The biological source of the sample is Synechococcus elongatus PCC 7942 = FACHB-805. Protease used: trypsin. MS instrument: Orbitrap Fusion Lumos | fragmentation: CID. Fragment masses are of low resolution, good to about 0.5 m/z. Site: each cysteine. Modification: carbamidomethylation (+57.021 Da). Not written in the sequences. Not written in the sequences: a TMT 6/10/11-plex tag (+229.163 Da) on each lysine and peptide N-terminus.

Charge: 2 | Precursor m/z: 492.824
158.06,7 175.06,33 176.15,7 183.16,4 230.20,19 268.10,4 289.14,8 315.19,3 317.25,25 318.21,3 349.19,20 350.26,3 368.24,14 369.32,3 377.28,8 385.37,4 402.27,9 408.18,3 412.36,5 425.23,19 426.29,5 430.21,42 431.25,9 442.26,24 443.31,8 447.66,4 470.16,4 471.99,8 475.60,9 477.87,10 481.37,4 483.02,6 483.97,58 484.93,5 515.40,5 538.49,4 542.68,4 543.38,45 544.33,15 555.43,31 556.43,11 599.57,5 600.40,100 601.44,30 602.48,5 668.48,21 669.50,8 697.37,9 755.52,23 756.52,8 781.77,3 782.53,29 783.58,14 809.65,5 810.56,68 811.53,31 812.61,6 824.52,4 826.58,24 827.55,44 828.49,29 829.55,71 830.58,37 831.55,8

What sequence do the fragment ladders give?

The precursor appears at m/z 492.824 with charge 2+; its neutral mass is 983.633 Da.

y series, C-terminal residue first, counted from water plus a proton (19.018):
y1 175.06: +156.04 = R
y3 385.37: +210.31 = perhaps L/I + P (order unknown)
y4 442.26: +56.89 = G
y5 555.43: +113.17 = L/I
y6 668.48: +113.05 = L/I
Interval from the last y ion to the full peptide (MH+): 316.16 = S with the terminal +229.16

Reading the b ions from the N-terminus, with a proton (1.007) as the start:
b1 317.25: +316.24 = S with the terminal +229.16
b2 430.21: +112.96 = L/I
b3 543.38: +113.17 = L/I
b4 600.40: +57.02 = G
b5 697.37: +96.97 = P
b6 810.56: +113.19 = L/I
From the last b ion to the whole peptide (MH+, less water): 156.07 = R

SILGPLR is the matched peptide, and its calculated mass is 983.633 Da. The ladders do not distinguish L from I.

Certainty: 99%
Matched peaks:
600.40: b4
810.56: b6
483.97: p-18^2
543.38: b3
430.21: b2
175.06: y1
811.53: b6 iso1
555.43: y5
601.44: b4 iso1
782.53: a6
317.25: b1
442.26: y4
668.48: y6
425.23: y4-17
544.33: b3 iso1
368.24: y3-17
556.43: y5 iso1
402.27: a2
431.25: b2 iso1
697.37: b5
443.31: y4 iso1
289.14: a1
158.06: y1-17
426.29: y4-17 iso1
412.36: b2-18
515.40: a3
385.37: y3
369.32: y3-17 iso1